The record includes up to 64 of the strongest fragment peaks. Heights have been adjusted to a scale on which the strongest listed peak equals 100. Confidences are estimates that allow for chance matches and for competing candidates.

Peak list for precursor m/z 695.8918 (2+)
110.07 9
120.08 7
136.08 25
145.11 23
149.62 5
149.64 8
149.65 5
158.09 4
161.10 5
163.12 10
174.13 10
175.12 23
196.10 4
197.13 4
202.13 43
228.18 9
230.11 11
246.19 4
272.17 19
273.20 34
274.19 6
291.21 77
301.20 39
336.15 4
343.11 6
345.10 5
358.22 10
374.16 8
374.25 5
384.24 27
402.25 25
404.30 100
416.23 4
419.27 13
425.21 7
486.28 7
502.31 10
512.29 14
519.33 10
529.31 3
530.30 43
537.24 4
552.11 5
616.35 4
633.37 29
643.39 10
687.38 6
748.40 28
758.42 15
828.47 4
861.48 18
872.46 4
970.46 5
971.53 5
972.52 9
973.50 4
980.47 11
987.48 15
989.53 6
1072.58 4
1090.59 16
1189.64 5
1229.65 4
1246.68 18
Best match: [iTRAQ4plex]-GVTQIDNDLK[iTRAQ4plex] (confidence 0.99)
PTMs: an iTRAQ 4-plex tag on the N-terminus and an iTRAQ 4-plex tag on K10
Calculated mass: 1389.7707 Da
Bonds covered: 9 of 9
Residues whose order the peaks leave open: none
Marked peaks:
145.11,whole tag
174.13,a1
202.13,b1
230.11,TQ internal
273.20,a2
274.19,y1-NH3
291.21,y1
301.20,b2
345.10,DND internal
374.25,a3
384.24,b3-H2O
402.25,b3
404.30,y2
502.31,a4
512.29,b4-H2O
519.33,y3
530.30,b4
616.35,y4-NH3
633.37,y4
643.39,b5
687.38,p-NH3++
748.40,y5
758.42,b6
861.48,y6
872.46,b7
970.46,b8-NH3
971.53,y7-H2O
972.52,y7-NH3
987.48,b8
989.53,y7
1072.58,y8-H2O
1090.59,y8
1189.64,y9

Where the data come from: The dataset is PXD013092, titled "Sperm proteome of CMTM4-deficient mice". Sample: Mus musculus. Recorded for this sample: material: sperm; itraq mix: Cmtm4 knockout and wild type. Protease: trypsin. Acquisition was done on Q Exactive.